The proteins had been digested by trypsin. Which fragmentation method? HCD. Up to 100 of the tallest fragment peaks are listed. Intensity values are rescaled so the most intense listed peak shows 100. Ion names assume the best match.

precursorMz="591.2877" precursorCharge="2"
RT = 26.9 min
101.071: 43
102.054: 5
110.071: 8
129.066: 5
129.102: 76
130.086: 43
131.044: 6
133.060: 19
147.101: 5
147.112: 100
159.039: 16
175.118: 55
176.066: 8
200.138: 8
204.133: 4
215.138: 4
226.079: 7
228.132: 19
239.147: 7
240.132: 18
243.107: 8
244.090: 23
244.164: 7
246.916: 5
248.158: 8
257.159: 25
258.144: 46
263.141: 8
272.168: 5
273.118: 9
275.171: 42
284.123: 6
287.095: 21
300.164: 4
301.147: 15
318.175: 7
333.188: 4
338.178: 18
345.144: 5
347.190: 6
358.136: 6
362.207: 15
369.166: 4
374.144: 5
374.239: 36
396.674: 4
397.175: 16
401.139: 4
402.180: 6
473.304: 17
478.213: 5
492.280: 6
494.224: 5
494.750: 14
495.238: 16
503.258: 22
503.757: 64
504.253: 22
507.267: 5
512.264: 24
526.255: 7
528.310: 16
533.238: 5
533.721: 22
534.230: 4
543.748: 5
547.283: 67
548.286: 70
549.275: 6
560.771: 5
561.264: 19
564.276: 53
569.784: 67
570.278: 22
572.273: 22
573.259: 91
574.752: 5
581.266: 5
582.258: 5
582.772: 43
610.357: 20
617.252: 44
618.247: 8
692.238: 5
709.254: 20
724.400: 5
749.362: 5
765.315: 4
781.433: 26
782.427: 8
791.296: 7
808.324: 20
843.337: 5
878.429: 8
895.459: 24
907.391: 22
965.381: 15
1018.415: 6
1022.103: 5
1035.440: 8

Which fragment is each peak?
* 147.112 = y1 +K
* 275.171 = y2 +Q
* 374.239 = y3 +V
* 473.304 = y4 +V
* 610.357 = y5 +H
* 724.400 = y6 +N
* 781.433 = y7 +G
* 895.459 = y8 +N
* 512.264 = y9^2 +Q
* 159.039 = b1 +(carb)-D
* 287.095 = b2 +Q
* 401.139 = b3 +N
* 709.254 = b6 +GNH
* 808.324 = b7 +V
* 907.391 = b8 +V
* 1035.440 = b9 +Q
* 129.102 = y1-18
* 130.086 = y1-17
* 257.159 = y2-18
* 258.144 = y2-17
* 878.429 = y8-17
* 503.757 = y9-17^2
* 692.238 = b6-17
* 791.296 = b7-17
* 1018.415 = b9-17
* 131.044 = a1
* 582.772 = parent-17^2
* 101.071 = imm. Q
* 110.071 = imm. H

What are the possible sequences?
(carb)-DQNGNHVVQK (almost certain)

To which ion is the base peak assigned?
The ion observed at m/z 147.112 is y1. It represents the last residue (K), charge 1+.

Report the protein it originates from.
Pumilio homolog 1 (PUM1, Q14671), residues 967 to 976; it is shared, with other genes numbering 1.